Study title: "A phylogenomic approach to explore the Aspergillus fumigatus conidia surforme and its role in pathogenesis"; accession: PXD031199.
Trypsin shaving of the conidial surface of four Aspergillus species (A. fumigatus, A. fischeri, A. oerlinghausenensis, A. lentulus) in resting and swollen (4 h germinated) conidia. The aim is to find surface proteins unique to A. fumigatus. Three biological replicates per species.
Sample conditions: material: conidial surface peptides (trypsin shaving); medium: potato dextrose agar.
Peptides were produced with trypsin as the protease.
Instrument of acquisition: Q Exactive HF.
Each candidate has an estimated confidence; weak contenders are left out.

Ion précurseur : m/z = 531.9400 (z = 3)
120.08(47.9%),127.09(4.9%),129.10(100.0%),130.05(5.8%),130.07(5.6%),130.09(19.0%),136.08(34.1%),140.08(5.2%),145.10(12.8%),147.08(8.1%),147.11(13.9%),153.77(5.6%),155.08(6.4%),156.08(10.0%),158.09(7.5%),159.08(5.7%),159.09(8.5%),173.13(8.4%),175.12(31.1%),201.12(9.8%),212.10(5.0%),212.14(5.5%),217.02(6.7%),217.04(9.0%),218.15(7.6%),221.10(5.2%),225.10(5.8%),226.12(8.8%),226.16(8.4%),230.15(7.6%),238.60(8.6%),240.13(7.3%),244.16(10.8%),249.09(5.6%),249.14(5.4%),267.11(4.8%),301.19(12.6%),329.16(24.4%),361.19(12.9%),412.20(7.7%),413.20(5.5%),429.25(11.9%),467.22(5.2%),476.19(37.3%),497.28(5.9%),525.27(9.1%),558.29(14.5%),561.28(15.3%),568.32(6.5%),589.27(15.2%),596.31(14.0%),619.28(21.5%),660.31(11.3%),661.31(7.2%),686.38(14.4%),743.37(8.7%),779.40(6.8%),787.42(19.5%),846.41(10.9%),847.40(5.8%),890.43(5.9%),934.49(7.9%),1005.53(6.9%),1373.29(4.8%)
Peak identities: 147.11 y(1)+ +K, 244.16 y(2)+ +P, 301.19 y(3)+ +G, 429.25 y(4)+ +Q, 558.29 y(5)+ +E, 686.38 y(6)+ +K, 787.42 y(7)+ +T, 934.49 y(8)+ +F, 1005.53 y(9)+ +A, 329.16 b(3)+ +RGD, 476.19 b(4)+ +M(ox), 238.60 b(4)++, 589.27 b(5)+ +I, 660.31 b(6)+ +A, 129.10 y(1)-H2O+, 130.09 y(1)-NH3+, 226.16 y(2)-H2O+, 156.08 b(3)-H2O++, 596.31 b(6)-CH4SO+, 561.28 a(5)+, 120.08 imm(F)
Candidate peptides:
#1 RGDM(ox)IAFTKEQGPK, 99%
PTMs: oxidation on M4; Share of listed intensity explained: 54%; Bonds covered: 11 of 13; Neutral mass: 1592.798 Da; Order not shown by the fragments: R1-D3